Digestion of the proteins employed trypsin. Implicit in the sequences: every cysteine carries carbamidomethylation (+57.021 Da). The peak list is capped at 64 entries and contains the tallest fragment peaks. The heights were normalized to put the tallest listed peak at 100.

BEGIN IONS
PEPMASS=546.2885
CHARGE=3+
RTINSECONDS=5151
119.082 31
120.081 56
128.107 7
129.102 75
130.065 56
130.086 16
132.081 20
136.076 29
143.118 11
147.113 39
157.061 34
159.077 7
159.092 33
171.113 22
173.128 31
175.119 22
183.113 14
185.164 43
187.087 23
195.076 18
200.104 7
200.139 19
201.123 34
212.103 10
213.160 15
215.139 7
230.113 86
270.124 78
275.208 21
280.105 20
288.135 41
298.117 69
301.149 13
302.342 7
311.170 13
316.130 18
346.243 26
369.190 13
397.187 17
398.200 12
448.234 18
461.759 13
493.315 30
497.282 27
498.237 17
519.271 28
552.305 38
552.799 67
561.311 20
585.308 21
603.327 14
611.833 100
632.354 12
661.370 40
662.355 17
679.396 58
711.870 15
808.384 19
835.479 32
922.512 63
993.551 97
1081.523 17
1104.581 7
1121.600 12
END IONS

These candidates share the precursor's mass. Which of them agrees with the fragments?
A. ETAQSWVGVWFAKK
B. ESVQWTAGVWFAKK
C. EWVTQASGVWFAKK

Answer C: EWVTQASGVWFAKK. Matched b and y ions stand at 6 for A, 6 for B and 15 for C.

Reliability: very strong, 99%
Fragment ions:
mz,ion
611.833,y11++
993.551,y9
230.113,int. TQ
129.102,y1-H2O
298.117,b2-H2O
552.799,y10-NH3++
922.512,y8
679.396,y5
120.081,imm(F)
288.135,a2
661.370,y12++
147.113,y1
552.305,y10-H2O++
201.123,int. VT
159.092,imm(W)
835.479,y7
173.128,int. VT-CO
493.315,y4
497.282,y9++
346.243,y3
275.208,y2
561.311,y10++
200.139,int. AK
316.130,b2
397.187,b3-H2O
662.355,y5-NH3
498.237,b4-H2O
130.086,y1-NH3
183.113,int. VT-H2O
603.327,y11-NH3++
461.759,y8++
301.149,int. TQA
1121.600,y10
212.103,int. TQ-H2O
159.077,int. AS
200.104,int. QA
1104.581,y10-NH3